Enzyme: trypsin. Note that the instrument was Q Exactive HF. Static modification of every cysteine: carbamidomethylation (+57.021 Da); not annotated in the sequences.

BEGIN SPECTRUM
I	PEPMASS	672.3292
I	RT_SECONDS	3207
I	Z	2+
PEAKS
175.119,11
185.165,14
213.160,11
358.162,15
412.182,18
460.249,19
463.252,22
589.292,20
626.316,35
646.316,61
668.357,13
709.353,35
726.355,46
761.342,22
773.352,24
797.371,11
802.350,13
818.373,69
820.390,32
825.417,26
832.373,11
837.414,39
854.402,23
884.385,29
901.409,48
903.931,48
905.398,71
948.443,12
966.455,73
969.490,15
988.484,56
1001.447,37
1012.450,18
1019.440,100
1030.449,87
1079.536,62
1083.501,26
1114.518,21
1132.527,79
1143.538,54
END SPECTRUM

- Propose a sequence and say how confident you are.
  VTLEQM[Oxidation]YSGATK
P(correct): 99%

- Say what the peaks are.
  {"1030.449": "y9+", "966.455": "y9-CH4SO+", "1079.536": "y10-CH4SO+", "1143.538": "y10+", "901.409": "y8+", "837.414": "y8-CH4SO+", "626.316": "y6+", "709.353": "y7-CH4SO+", "884.385": "y8-NH3+", "773.352": "y7+", "463.252": "y5+", "1012.450": "y9-H2O+"}

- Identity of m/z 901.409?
  m/z 901.409 corresponds to y8+, i.e. the last 8 residues (QMYSGATK), charge 1+.